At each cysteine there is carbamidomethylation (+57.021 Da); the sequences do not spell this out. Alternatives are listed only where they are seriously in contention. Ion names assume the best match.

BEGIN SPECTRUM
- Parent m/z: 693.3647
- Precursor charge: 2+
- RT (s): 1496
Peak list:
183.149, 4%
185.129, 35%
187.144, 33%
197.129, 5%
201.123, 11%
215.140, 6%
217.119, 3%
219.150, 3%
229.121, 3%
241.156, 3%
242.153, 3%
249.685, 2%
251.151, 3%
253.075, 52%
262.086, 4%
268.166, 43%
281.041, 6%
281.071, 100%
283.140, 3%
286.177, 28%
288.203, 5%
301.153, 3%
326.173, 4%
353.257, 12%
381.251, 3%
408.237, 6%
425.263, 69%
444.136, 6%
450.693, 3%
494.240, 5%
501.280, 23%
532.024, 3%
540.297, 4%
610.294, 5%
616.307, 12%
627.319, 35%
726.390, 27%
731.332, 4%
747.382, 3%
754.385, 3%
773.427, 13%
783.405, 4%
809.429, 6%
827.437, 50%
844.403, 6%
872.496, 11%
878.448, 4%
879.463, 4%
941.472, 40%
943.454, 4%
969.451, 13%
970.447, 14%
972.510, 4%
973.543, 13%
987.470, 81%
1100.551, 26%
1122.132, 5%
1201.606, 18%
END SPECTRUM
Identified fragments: 185.129 b2+ | 187.144 internal-LT-CO | 197.129 internal-LT-H2O | 201.123 internal-TV | 215.140 internal-LT | 251.151 internal-HI | 262.086 internal-CT | 268.166 b3-H2O+ | 286.177 b3+ | 288.203 y2+ | 381.251 b4-H2O+ | 408.237 y3-NH3+ | 425.263 y3+ | 494.240 y8++ | 610.294 y5-NH3+ | 627.319 y5+ | 726.390 y6+ | 809.429 y7-H2O+ | 827.437 y7+ | 943.454 b9-H2O+ | 969.451 y8-H2O+ | 970.447 y8-NH3+ | 987.470 y8+ | 1100.551 y9+ | 1201.606 y10+
Ranked matches:
#1 ALTICTVSDHIR (very strong, 99%)
Modified residues: only the fixed ones
Molecular formula: C58H100N18O19S
Calculated monoisotopic mass: 1384.7133 Da
Precursor error: +1.1 ppm
Share of listed intensity explained: 59%
Observed mass: 1384.715 Da
Probable second peptide in the scan: KGDLTVGAVLSGNR [z=2] - 301.153 b3+ | 773.427 y8+ | 872.496 y9+ | 973.543 y10+

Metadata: The digestion used trypsin. Spectra were recorded on Q Exactive using HCD fragmentation.